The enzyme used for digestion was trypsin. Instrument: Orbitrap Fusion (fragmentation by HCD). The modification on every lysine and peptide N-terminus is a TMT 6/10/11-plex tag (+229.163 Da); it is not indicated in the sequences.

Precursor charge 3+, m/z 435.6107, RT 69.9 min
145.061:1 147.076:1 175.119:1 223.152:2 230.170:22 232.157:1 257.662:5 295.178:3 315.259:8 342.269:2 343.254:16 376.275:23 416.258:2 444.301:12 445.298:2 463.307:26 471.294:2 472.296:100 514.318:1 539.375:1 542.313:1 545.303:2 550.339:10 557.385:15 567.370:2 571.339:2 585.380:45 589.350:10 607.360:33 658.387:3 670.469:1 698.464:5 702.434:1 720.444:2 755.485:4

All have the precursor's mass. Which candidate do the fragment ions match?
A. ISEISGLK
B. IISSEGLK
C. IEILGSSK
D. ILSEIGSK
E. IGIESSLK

C: IEILGSSK.

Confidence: confident, 99%
Identified fragments:
int(GS) 145.061
y2-H2O++ 223.152
intact tag 230.170
y2++ 232.157
y4-H2O++ 295.178
a1+ 315.259
b1+ 343.254
y1+ 376.275
a2+ 444.301
y2-H2O+ 445.298
y2+ 463.307
b2+ 472.296
y3+ 550.339
a3+ 557.385
b3-H2O+ 567.370
b3+ 585.380
y4-H2O+ 589.350
y4+ 607.360
a4+ 670.469
b4+ 698.464
y5-H2O+ 702.434
y5+ 720.444
b5+ 755.485